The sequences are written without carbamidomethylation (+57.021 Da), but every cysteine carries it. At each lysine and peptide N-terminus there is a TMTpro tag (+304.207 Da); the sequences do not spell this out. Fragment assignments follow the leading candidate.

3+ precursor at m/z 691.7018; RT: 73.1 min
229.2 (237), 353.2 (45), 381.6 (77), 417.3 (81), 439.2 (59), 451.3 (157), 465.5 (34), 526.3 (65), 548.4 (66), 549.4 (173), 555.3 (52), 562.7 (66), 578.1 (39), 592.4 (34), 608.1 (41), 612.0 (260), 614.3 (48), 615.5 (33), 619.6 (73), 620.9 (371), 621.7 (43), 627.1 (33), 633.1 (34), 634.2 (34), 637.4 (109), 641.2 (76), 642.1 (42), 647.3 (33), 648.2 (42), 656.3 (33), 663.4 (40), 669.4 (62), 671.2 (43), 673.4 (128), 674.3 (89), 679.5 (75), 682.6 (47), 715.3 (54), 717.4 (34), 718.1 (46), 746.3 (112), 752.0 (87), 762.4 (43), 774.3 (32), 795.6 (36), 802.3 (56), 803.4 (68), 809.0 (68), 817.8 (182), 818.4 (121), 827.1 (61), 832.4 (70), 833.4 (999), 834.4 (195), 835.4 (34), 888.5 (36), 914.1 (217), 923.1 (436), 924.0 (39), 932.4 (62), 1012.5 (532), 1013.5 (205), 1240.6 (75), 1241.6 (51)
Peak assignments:
| m/z | ion |
|---|---|
| 833.4 | b_6 |
| 923.1 | b_16++ |
| 612.0 | y_12-H2O++ |
| 229.2 | y_2 |
| 914.1 | b_16-H2O++ |
| 834.4 | b_6 M+1 |
| 817.8 | b_14++ |
| 637.4 | y_6-NH3 |
| 417.3 | b_6++ |
| 1240.6 | y_12 |
| 526.3 | y_5 |
| 439.2 | y_4 |
| 1241.6 | y_12 M+1 |
| 762.4 | b_5 |
| 888.5 | y_8 |
ID: NTNAGAPPGTAYQSPLPL, fairly high
PTMs: only the fixed ones
Molecular formula: C86[13C]7H146N22[15N]2O29
Calculated mass: 2072.0863 Da
Error: -1.3 ppm
Intensity explained: 44%
Bonds covered: 6 of 17
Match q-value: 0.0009
Organism: Homo sapiens
Precursor neutral mass: 2072.084 Da
Peptide ends: one end was not made by the enzyme
Order taken from the database: N1-G5, P7-T10, A11-Q13, P15-L16, P17-L18

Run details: Sample from Homo sapiens. Proteolysis was carried out with trypsin. The peptide ions were fragmented by CID; the mass spectrometer was Orbitrap Eclipse. Expect fragment mass errors of up to 0.5 m/z.